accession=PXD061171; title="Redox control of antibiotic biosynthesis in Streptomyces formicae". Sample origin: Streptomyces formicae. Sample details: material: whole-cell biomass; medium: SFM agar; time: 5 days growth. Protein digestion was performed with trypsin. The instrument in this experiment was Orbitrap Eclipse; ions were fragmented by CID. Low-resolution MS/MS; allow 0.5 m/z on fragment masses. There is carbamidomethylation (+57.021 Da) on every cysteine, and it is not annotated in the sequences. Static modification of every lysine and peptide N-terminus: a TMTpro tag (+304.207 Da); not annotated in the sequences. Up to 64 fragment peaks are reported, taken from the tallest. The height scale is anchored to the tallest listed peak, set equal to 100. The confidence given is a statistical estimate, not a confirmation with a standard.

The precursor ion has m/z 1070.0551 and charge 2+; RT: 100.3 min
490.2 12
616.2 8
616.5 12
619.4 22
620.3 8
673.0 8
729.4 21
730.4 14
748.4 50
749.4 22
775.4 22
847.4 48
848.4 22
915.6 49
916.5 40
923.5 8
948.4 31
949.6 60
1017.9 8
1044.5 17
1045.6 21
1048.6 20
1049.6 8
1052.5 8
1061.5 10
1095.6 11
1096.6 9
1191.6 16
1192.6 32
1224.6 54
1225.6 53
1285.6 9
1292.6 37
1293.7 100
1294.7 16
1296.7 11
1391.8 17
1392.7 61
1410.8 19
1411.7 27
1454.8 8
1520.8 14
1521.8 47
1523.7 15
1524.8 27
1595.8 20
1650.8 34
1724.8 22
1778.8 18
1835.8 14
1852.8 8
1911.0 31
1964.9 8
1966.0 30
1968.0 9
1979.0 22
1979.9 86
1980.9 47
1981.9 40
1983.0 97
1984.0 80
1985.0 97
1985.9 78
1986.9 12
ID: GQEEVTFEWLAEQLR (high)
Monoisotopic mass: 2138.0969 Da
Precursor error: -0.6 ppm
Intensity explained: 33%
Bond coverage: 10 of 14
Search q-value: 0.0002
Organism: Streptomyces formicae
Observed mass: 2138.096 Da
Order not shown by the fragments: G1-Q2, A11-L14
Peak labels:
1392.7 b9-18
1224.6 b8
1225.6 b8 13C
748.4 b4
915.6 y7
847.4 b5
1292.6 y10
948.4 b6
848.4 b5 13C
749.4 b4 13C
619.4 b3
729.4 y6
1410.8 b9
1044.5 y8
1391.8 y11
1191.6 y9
1523.7 b10
1520.8 y12
490.2 b2
616.5 y5
1095.6 b7
1096.6 b7 13C
620.3 b3 13C
1964.9 b14